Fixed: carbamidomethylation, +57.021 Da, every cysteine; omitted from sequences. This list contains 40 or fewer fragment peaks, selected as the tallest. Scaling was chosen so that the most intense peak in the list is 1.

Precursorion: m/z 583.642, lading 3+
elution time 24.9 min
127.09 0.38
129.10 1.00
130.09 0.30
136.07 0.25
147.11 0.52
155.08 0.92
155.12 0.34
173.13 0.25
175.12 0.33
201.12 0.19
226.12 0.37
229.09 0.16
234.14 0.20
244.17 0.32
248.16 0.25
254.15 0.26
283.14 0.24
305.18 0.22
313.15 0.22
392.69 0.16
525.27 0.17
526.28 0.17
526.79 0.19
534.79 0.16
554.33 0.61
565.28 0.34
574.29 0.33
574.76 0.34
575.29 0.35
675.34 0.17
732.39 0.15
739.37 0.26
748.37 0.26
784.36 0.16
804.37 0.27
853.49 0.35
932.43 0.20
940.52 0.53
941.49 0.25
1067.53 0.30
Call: [Delta:H(2)C(2)]-AGVENGKPTHFTVHTK - 0.40
Precursor neutral mass: 1747.904 Da
Annotation: [(127.09, "a2"), (129.10, "y1-H2O"), (130.09, "y1-NH3"), (147.11, "y1"), (155.08, "b2"), (248.16, "y2"), (254.15, "b3"), (525.27, "y9-H2O++"), (574.29, "b11-NH3++"), (675.34, "y12-NH3++"), (732.39, "y6"), (739.37, "y13-H2O++"), (748.37, "y13++")]

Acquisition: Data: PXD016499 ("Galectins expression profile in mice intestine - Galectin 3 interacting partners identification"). The sample originates from Mus musculus. Proteins were digested with trypsin. Note that fragmentation was by HCD.